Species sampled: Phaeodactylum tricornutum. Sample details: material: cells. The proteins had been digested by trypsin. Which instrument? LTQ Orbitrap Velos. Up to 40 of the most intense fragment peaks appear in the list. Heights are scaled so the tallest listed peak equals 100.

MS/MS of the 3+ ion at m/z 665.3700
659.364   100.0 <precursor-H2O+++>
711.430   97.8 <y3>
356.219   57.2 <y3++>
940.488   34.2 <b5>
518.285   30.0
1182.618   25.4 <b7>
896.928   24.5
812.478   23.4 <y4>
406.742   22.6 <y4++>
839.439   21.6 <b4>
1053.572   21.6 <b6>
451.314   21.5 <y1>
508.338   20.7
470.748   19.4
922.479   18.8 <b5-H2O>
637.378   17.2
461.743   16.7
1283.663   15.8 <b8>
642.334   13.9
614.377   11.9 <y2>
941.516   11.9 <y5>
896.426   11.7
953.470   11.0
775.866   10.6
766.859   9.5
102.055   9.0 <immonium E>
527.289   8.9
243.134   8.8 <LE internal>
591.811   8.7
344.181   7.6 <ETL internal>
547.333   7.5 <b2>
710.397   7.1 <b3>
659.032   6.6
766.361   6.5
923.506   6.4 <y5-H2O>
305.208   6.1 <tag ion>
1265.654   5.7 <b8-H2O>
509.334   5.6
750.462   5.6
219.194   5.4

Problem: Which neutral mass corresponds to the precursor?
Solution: M = (m/z − 1.00728) × 3 = 1993.088 Da.

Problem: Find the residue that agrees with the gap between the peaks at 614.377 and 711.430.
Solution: Peak-to-peak difference 97.053; matches proline (P), residue mass 97.053.

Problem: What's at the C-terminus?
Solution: K, that is, lysine.

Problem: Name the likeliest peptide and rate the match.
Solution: [iTRAQ8plex]-ELYETLETPYK[iTRAQ8plex], 0.99